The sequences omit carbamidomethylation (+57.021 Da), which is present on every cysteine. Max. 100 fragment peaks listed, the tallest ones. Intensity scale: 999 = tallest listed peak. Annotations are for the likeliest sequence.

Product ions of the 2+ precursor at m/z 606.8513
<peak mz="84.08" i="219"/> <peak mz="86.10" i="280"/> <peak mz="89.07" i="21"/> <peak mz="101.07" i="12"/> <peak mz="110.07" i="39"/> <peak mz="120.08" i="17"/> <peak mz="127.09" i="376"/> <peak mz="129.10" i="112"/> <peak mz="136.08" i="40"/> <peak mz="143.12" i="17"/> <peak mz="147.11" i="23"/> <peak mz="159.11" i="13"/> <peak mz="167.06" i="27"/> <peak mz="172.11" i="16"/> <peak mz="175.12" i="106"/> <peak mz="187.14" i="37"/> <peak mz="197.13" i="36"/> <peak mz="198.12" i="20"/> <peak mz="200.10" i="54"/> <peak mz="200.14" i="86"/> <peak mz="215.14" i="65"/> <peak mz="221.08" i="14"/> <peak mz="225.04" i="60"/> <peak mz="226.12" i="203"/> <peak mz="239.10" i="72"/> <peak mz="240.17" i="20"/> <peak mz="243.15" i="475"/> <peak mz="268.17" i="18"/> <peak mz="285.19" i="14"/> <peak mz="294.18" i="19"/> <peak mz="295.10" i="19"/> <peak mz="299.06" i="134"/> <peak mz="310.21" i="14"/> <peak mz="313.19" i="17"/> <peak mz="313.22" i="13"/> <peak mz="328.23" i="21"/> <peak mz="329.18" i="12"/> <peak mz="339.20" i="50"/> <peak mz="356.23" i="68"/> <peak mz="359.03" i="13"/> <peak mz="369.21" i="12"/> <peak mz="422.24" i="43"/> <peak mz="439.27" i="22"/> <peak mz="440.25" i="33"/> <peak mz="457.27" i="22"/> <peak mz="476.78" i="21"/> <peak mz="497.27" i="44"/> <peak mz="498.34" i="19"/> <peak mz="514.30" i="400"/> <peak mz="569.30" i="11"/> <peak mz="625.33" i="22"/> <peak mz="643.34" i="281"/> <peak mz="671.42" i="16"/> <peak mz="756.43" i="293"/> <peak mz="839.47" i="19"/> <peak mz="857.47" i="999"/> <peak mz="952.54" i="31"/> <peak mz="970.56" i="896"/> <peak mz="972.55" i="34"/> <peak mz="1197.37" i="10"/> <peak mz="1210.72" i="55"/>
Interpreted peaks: 175.12 y1 +R, 514.30 y4 +PLE, 643.34 y5 +E, 756.43 y6 +L, 857.47 y7 +T, 970.56 y8 +I, 243.15 b2 +AK[+43.0058], 356.23 b3 +I, 457.27 b4 +T, 497.27 y4-17, 625.33 y5-18, 952.54 y8-18, 476.78 y8-18^2, 226.12 b2-17, 339.20 b3-17, 439.27 b4-18, 440.25 b4-17, 328.23 a3, 187.14 internal IT-28, 197.13 internal IT-18, 215.14 internal IT, 285.19 internal K[+43.0058]I, 86.10 immonium L/I
Best candidate: AK[+43.0058]ITLEPLER
Posterior probability: 90%
Chemical formula: C53H93N15O17 | Error: +0.5 ppm | Intensity explained: 72% | Bond coverage: 6 of 9 | Protein: DNA-directed RNA polymerase subunit alpha (rpoA, O52760) | Residues: 24-33 | Species: Pseudomonas aeruginosa | Stretches of unproven order: A1-K2, P7-E9

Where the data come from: This sample is of Pseudomonas aeruginosa BWHPSA046 origin. Recorded for this sample: strain: PAO1; material: total cell lysate; extract: streptavidin enrichment of desthiobiotin-clicked proteins. enzyme=trypsin. MS used: Q Exactive Plus. Where isotope peaks gave a fragment's charge, it was converted to its singly charged m/z.